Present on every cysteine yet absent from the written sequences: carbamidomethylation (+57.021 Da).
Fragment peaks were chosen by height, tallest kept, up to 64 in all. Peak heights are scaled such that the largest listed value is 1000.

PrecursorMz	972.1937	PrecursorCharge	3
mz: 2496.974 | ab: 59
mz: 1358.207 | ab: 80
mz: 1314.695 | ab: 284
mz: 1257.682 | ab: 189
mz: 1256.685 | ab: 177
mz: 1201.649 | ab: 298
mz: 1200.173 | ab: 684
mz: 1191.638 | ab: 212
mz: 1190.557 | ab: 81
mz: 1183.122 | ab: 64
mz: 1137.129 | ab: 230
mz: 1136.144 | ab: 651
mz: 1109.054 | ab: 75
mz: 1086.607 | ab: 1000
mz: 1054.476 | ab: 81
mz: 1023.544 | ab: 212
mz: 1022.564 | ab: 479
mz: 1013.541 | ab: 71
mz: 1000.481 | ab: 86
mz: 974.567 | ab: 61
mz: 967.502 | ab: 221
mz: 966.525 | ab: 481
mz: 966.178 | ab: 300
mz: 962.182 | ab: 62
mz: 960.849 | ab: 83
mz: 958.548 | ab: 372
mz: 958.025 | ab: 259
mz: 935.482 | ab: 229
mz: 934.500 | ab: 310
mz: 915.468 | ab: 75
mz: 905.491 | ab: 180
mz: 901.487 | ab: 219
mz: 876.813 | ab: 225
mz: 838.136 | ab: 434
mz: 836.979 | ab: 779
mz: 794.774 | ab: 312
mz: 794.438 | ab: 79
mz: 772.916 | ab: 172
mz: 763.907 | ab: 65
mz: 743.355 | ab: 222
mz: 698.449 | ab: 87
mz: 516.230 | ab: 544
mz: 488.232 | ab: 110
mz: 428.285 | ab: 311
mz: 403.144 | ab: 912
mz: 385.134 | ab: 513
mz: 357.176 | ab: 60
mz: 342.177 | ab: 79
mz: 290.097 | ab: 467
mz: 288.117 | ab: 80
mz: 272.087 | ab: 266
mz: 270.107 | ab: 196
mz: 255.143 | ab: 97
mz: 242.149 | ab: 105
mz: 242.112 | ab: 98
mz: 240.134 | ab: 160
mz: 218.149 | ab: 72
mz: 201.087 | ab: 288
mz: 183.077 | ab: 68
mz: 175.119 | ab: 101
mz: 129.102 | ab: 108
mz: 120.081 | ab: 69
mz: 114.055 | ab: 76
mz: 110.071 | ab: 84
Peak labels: 175.119 is y_1 | 698.449 is y_6 | 974.567 is y_8 | 772.916 is y_14 2+ | 836.979 is y_15 2+ | 901.487 is y_16 2+ | 958.025 is y_17 2+ | 1022.564 is y_18 2+ | 1086.607 is y_19 2+ | 1136.144 is y_20 2+ | 1200.173 is y_21 2+ | 905.491 is y_24 3+ | 114.055 is b_1 | 201.087 is b_2 | 288.117 is b_3 | 403.144 is b_4 | 516.230 is b_5 | 743.355 is b_7 | 1000.481 is b_9 | 763.907 is b_13 2+ | 935.482 is b_17 2+ | 1109.054 is b_20 2+ | 255.143 is y_2-NH3 | 342.177 is y_3-NH3 | 1013.541 is y_18-H2O 2+ | 1191.638 is y_21-NH3 2+ | 183.077 is b_2-H2O | 270.107 is b_3-H2O | 385.134 is b_4-H2O | 488.232 is a_5 | 966.178 is p-H2O 3+ | 966.525 is p-NH3 3+ | 242.149 is int(IQ) | 272.087 is int(SSD-H2O) | 290.097 is int(SSD) | 357.176 is int(DIQ) | 120.081 is immonium F
Interpretation: (ac)-ASSDIQVKELEKRASGQAFELILSPR (prob. 0.99)
Mods: acetylation on the N-terminus | Precursor mass error: +1.1 ppm | Share of listed intensity explained: 68% | Bonds covered: 17 of 25 | Protein: Stathmin (STMN1, P16949) | Protein positions: 2-27 | Precursor neutral mass: 2913.559 Da | Stretches of unproven order: A14-Q17, F19-E20, L21-P25

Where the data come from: The sample derives from Homo sapiens. Recorded for this sample: strain: primary erythroid progenitor (CFU-E) cells; material: whole cell lysate; clinical group: healthy donor; treatment: unstimulated, growth factor deprived; method: label-free LC-MS/MS, Q Exactive. The protease here was trypsin. The peptide ions were fragmented by HCD.